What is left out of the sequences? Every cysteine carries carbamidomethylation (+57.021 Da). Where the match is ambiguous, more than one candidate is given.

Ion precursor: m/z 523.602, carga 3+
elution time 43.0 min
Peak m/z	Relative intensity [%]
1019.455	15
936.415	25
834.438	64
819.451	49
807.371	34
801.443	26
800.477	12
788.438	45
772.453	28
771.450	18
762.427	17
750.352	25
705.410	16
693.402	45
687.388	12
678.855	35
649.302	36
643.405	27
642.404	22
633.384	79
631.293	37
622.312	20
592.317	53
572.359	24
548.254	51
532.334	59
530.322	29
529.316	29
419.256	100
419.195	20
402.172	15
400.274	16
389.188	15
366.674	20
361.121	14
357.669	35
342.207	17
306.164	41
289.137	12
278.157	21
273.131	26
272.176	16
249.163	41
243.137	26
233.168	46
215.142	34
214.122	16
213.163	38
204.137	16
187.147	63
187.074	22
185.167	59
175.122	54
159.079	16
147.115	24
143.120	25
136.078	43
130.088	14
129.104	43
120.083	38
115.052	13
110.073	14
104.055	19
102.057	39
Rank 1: RFDETTGETILMR 99%
Modified residues: none
Calculated mass: 1567.7664 Da
Bonds covered: 8 of 12
Protein: Aspartyl/glutamyl-tRNA(Asn/Gln) amidotransferase subunit B (gatB, A0A2R7ZYQ8)
Taxon: Carnobacterium divergens
Precursor neutral mass: 1567.784 Da
Residues whose order the peaks leave open: R1-E4
Ion assignments:
imm. E 102.057
imm. M 104.055
imm. F 120.083
y1 175.122
y2-NH3 289.137
y2 306.164
b6-H2O++ 366.674
y4 532.334
b4 548.254
b5-H2O 631.293
y5 633.384
b5 649.302
b6 750.352
y6 762.427
y7-H2O 801.443
b7 807.371
y7 819.451
b8 936.415
b9-H2O 1019.455

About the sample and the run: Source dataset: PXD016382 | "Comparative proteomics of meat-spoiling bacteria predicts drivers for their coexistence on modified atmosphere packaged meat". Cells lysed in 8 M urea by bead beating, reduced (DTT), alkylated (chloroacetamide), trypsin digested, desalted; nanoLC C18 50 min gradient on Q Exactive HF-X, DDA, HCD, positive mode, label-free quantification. Sample details: material: bacterial cells; medium: meat simulation medium; time: exponential growth phase. For digestion, trypsin was used. Tandem mass spectra were obtained on Q Exactive HF-X by means of HCD fragmentation.